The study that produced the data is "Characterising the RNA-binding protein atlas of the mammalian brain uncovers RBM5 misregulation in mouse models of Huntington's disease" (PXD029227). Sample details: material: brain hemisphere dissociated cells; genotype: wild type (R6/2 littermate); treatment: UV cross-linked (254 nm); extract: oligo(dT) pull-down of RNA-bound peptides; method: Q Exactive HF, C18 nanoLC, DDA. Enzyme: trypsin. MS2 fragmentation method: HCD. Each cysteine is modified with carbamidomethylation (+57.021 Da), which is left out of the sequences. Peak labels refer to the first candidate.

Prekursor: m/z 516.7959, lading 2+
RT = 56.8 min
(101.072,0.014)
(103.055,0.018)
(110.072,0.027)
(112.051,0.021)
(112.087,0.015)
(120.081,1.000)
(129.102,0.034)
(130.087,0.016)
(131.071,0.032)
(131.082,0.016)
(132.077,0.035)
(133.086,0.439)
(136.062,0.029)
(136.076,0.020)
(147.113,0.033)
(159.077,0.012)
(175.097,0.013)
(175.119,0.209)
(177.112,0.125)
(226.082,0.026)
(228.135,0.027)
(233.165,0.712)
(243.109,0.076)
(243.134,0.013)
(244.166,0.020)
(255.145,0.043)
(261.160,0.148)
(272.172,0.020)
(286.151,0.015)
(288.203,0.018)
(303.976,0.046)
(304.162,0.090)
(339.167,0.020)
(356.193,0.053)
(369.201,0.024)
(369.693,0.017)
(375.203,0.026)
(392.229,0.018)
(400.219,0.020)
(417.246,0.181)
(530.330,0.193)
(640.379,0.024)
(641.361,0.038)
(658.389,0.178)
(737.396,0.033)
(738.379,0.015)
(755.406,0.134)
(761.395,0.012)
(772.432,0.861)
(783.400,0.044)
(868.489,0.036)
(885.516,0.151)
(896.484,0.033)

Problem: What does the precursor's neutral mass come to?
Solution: It is 1031.577 Da, since (m/z − 1.00728) × 2 gives that value.

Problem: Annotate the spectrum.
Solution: 175.12 y(1) +R, 304.16 y(2) +E, 417.25 y(3) +L, 530.33 y(4) +L, 658.39 y(5) +Q, 772.43 y(6) +N, 885.52 y(7) +L, 261.16 b(2) +FL, 375.20 b(3) +N, 286.15 y(2)-18, 400.22 y(3)-17, 640.38 y(5)-18, 641.36 y(5)-17, 755.41 y(6)-17, 868.49 y(7)-17, 233.17 a(2), 228.14 int LN, 243.11 int NQ, 243.13 int LE, 356.19 int LNQ, 101.07 immonium Q, 112.09 immonium R-17, 120.08 immonium F

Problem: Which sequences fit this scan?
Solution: FLNQLLER
Estimated probability: 99%